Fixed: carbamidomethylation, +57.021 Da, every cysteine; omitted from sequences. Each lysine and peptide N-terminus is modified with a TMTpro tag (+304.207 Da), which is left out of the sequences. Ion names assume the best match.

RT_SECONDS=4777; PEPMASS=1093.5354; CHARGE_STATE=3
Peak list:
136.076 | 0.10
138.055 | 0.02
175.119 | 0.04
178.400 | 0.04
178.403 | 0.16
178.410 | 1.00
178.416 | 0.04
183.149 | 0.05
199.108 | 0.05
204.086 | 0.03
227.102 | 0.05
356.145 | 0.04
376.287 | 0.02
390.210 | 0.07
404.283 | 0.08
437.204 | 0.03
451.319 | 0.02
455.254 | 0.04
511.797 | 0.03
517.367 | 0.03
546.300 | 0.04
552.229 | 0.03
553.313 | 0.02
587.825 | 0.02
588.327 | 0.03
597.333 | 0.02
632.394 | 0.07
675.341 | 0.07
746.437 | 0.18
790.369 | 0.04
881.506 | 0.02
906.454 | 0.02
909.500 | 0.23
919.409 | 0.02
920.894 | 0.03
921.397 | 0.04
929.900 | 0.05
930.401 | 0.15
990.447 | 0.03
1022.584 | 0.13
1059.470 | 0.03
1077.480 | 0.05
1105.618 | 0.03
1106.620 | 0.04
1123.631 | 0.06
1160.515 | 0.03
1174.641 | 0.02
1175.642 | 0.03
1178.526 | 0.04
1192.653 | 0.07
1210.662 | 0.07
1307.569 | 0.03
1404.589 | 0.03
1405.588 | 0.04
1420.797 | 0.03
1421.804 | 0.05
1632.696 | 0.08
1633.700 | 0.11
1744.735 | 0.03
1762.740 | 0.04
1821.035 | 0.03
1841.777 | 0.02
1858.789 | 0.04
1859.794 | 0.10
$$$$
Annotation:
- 909.50: b5
- 746.44: b4
- 1022.58: b6
- 1633.70: y15 13C
- 136.08: imm Y
- 404.28: b1
- 1632.70: y15
- 1192.65: b8-H2O
- 1210.66: b8
- 390.21: y3
- 632.39: b3
- 675.34: y6
- 1123.63: b7
- 227.10: PE internal
- 1421.80: b10 13C
- 1077.48: y10
- 929.90: y17²⁺
- 199.11: PE-CO internal
- 1178.53: y11
- 921.40: y17-H2O²⁺ 13C
- 1405.59: y13 13C
- 790.37: y7
- 356.15: PEE internal
- 1858.79: y17
- 546.30: y5
- 175.12: y1
- 1420.80: b10
- 552.23: PEEVD[-18.0106] internal
- 517.37: b2
- 920.89: y17-H2O²⁺
- 1404.59: y13
- 990.45: y9
- 1059.47: y10-H2O
- 1307.57: y12
- 1160.52: y11-H2O
- 1105.62: b7-H2O
- 881.51: a5
- 1841.78: y17-NH3
- 919.41: y8
- 376.29: a1
Sequence: VLDNYLTSPLPEEVD[-18.0106]ETSAEDEGVSQR
Estimated confidence: likely
Alternatives: VLDNYLTSPLPEE[-18.0106]VDETSAEDEGVSQR [long shot]
Protein: Chloride intracellular channel protein 1 (CLIC1, O00299) | Taxon: Homo sapiens | Measured neutral mass: 3277.584 Da

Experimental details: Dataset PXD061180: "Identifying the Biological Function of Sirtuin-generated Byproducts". The biological source of the sample is Homo sapiens. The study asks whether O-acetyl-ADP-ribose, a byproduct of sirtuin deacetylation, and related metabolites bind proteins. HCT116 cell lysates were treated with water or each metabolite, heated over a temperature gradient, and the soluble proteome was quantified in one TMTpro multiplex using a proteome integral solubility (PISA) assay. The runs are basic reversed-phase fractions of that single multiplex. The digestion used trypsin. Run on Orbitrap Fusion Lumos, fragmented with HCD.